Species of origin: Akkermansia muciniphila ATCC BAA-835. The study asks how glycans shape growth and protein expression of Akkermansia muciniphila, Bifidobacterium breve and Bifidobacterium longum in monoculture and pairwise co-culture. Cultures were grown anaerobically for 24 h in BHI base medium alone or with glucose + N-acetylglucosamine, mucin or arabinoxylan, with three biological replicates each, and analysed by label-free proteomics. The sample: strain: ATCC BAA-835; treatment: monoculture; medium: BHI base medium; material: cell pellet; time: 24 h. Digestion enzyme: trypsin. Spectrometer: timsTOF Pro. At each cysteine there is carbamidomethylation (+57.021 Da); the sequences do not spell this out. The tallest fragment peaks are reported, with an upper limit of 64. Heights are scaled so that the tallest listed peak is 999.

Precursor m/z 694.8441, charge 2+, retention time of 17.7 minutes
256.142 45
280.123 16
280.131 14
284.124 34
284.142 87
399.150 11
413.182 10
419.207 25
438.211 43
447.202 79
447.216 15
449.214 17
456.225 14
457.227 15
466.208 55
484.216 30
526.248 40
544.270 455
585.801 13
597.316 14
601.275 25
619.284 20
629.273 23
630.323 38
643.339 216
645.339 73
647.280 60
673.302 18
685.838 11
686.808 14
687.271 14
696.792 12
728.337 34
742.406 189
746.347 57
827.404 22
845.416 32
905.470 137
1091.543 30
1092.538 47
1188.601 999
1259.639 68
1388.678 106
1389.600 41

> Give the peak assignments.
b3-H2O+ = 280.131, internal-PAD = 284.124, internal-PWY = 447.202, y4+ = 447.216, internal-WYV = 449.214, a4+ = 456.225, b4-H2O+ = 466.208, b4+ = 484.216, y5+ = 544.270, y10-H2O++ = 585.801, a5+ = 619.284, b5-H2O+ = 629.273, y11++ = 630.323, y6+ = 643.339, internal-PWYVV = 645.339, b5+ = 647.280, parent-H2O++ = 685.838, b6-H2O+ = 728.337, y7+ = 742.406, b6+ = 746.347, b7-H2O+ = 827.404, b7+ = 845.416, y8+ = 905.470, y9+ = 1091.543, y10+ = 1188.601, y11+ = 1259.639, parent+ = 1388.678

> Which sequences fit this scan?
#1 EAPWYVVPADNK | high